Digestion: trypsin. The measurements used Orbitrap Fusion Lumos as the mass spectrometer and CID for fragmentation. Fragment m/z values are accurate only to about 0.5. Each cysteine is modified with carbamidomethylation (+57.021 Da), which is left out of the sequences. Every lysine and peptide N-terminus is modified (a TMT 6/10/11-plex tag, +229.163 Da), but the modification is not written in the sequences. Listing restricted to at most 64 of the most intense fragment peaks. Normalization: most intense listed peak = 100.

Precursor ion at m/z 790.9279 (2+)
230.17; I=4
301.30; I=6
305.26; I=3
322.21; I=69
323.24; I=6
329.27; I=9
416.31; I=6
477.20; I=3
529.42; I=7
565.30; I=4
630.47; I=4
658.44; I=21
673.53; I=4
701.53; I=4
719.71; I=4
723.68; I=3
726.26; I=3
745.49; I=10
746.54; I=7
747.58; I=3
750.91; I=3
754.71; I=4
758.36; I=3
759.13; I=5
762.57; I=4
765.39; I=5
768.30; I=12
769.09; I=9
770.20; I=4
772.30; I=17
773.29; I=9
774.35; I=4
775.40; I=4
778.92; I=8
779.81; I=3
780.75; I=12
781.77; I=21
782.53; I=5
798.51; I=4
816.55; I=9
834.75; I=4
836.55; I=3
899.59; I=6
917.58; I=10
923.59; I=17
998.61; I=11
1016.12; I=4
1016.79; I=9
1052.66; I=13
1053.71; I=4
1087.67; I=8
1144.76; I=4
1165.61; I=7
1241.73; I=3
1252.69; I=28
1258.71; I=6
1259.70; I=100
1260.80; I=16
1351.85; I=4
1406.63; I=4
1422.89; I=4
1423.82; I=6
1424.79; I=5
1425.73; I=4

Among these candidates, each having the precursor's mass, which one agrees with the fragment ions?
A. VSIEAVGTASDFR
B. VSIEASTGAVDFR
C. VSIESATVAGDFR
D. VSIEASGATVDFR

C

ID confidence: 99%
Peak annotations:
- y2 +FR, 322.21
- y5 +AGD, 565.30
- y7 +TV, 765.39
- y8 +A, 836.55
- y9 +S, 923.59
- y10 +E, 1052.66
- y11 +I, 1165.61
- y12 +S, 1252.69
- b1 +V, 329.27
- b2 +S, 416.31
- b3 +I, 529.42
- b4 +E, 658.44
- b5 +S, 745.49
- b6 +A, 816.55
- b7 +T, 917.58
- b8 +V, 1016.79
- b9 +A, 1087.67
- b10 +G, 1144.76
- b11 +D, 1259.70
- y2-NH3, 305.26
- y4-NH3, 477.20
- b6-H2O, 798.51
- b7-H2O, 899.59
- b8-H2O, 998.61
- b11-H2O, 1241.73
- a1, 301.30
- a4, 630.47
- p-H2O++, 781.77
- y10 iso1, 1053.71
- b11 iso1, 1260.80